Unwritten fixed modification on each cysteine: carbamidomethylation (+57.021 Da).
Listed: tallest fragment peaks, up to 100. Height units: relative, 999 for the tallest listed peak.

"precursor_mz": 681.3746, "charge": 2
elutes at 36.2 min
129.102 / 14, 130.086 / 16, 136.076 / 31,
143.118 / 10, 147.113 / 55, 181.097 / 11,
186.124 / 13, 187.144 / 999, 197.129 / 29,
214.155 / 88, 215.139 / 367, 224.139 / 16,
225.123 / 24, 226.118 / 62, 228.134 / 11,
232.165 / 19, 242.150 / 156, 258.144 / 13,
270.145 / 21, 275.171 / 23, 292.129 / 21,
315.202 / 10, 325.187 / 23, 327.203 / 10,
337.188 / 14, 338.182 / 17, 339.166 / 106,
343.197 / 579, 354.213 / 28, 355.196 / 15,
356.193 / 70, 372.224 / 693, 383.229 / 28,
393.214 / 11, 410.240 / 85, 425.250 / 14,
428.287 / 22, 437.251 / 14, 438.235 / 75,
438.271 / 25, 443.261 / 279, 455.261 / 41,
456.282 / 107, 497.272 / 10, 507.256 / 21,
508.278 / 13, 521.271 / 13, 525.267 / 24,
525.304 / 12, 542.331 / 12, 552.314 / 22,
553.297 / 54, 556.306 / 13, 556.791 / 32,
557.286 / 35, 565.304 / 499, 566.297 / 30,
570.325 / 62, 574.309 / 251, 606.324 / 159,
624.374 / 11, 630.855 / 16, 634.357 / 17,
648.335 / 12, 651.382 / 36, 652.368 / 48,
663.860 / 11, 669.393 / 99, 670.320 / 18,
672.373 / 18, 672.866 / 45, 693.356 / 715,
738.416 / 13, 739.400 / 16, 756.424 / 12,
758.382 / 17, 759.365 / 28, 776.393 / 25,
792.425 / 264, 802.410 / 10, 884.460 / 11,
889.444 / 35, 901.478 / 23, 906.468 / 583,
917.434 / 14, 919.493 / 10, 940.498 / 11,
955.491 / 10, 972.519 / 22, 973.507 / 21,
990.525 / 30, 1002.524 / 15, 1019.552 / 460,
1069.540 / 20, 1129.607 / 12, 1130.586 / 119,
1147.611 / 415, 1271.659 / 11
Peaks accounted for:
- y1-H2O+, 129.102
- y1-NH3+, 130.086
- imm Y, 136.076
- y1+, 147.113
- a2+, 187.144
- b2-H2O+, 197.129
- int IQ-CO, 214.155
- b2+, 215.139
- int PQ, 226.118
- int LN, 228.134
- int IQ, 242.150
- y2-NH3+, 258.144
- y2+, 275.171
- a3+, 315.202
- b3-H2O+, 325.187
- int LNV, 327.203
- b3+, 343.197
- y3-H2O+, 354.213
- y3-NH3+, 355.196
- int QLN, 356.193
- y3+, 372.224
- y4-H2O+, 425.250
- a4+, 428.287
- b4-H2O+, 438.271
- y4+, 443.261
- int QLNV, 455.261
- b4+, 456.282
- a5+, 542.331
- b5-H2O+, 552.314
- b5-NH3+, 553.297
- y10-H2O++, 565.304
- b5+, 570.325
- y10++, 574.309
- y5+, 606.324
- y11++, 630.855
- b6-H2O+, 651.382
- b6-NH3+, 652.368
- b6+, 669.393
- prec-H2O++, 672.373
- prec-NH3++, 672.866
- y6+, 693.356
- b7-H2O+, 738.416
- b7-NH3+, 739.400
- b7+, 756.424
- y7+, 792.425
- y8-NH3+, 889.444
- b8-H2O+, 901.478
- y8+, 906.468
- b8+, 919.493
- b9-H2O+, 972.519
- b9-NH3+, 973.507
- b9+, 990.525
- y9-NH3+, 1002.524
- y9+, 1019.552
- y10-H2O+, 1129.607
- y10-NH3+, 1130.586
- y10+, 1147.611
Candidate: TIQLNVSYAPQK [99%]
Elemental formula: C61H100N16O19 | Residues the ladder does not order: none

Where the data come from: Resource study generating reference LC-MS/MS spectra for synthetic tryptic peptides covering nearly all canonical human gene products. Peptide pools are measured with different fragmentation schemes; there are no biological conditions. Sample conditions: run type: standard. MS2 fragmentation method: HCD. No biological sample was used; the peptides were synthesised.